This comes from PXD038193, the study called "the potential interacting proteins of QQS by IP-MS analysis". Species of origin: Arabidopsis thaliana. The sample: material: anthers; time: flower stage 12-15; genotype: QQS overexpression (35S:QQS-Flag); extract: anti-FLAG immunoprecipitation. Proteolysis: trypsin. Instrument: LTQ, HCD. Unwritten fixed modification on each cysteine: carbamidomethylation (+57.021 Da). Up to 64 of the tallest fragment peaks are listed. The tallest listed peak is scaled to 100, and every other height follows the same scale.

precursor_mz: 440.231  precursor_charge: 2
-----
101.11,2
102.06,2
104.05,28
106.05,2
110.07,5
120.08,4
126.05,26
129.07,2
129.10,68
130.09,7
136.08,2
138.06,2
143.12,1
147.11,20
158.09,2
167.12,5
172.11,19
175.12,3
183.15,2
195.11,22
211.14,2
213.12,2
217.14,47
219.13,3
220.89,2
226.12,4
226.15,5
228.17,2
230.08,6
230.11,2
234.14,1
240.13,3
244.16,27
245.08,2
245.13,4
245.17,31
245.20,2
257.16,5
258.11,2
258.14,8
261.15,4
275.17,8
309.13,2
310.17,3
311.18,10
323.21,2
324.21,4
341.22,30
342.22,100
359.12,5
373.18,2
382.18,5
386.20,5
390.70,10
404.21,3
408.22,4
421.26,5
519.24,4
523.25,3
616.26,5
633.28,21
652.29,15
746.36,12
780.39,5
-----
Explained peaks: y(1)+ (147.11); y(2)+ (261.15); y(3)+ (408.22); y(4)+ (523.25); y(5)+ (652.29); y(6)+ (780.39); y(6)++ (390.70); b(2)+ (228.17); y(1)-H2O+ (129.10); y(1)-NH3+ (130.09); y(6)-NH3++ (382.18); b(2)-NH3+ (211.14); imm K (101.11); imm E (102.06); imm F (120.08)
Candidates:
#1 VKEDFNK | strong, 90%
Formula: C39H62N10O13 | Order not shown by the fragments: none